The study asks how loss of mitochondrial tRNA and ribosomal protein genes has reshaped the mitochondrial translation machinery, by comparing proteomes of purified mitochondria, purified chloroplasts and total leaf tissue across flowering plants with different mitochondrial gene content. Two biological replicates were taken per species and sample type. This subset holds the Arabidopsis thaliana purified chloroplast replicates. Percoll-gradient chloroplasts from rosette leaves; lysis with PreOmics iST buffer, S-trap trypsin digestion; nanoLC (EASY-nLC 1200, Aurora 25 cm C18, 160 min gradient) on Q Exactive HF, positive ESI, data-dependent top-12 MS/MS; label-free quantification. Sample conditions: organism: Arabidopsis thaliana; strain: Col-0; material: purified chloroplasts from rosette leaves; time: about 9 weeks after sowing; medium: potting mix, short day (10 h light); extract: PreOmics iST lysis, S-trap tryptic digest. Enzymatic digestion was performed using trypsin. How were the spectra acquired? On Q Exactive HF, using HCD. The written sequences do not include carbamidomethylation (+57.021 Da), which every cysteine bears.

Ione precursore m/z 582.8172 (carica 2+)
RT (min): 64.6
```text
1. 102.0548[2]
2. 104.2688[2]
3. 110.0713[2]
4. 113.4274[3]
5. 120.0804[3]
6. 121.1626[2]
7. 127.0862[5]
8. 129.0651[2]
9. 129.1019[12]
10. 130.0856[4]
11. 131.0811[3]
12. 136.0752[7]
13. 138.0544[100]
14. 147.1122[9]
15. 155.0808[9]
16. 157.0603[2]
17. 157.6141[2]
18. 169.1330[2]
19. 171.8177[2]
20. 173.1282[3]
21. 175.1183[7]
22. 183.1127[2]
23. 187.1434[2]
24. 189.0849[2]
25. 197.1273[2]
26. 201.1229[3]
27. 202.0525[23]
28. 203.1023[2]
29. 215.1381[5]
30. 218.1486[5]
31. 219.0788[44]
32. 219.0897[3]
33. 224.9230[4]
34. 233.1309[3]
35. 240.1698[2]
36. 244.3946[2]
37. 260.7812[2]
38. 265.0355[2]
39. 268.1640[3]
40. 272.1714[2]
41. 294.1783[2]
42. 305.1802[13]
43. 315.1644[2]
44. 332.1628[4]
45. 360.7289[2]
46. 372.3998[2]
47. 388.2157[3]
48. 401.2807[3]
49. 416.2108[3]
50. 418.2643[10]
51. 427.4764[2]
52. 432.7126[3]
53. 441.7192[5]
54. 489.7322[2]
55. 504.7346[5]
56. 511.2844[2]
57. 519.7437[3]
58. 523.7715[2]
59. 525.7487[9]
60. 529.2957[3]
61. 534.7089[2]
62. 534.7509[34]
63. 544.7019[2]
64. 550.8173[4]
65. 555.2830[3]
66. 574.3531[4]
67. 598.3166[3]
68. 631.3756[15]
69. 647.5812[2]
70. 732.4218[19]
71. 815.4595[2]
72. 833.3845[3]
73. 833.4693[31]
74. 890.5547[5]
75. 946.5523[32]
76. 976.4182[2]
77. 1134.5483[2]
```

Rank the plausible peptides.
AM[+15.9949]ITTGGVLSAK (secure, 99%)

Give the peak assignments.
129.1019: y1-H2O
130.0856: y1-NH3
147.1122: y1
155.0808: b2-CH4SO
201.1229: y2-NH3
218.1486: y2
219.0788: b2
268.1640: b3-CH4SO
305.1802: y3
315.1644: int(TGGV)
332.1628: b3
418.2643: y4
550.8173: prec-CH4SO^2
574.3531: y6
631.3756: y7
732.4218: y8
815.4595: y9-H2O
833.4693: y9
946.5523: y10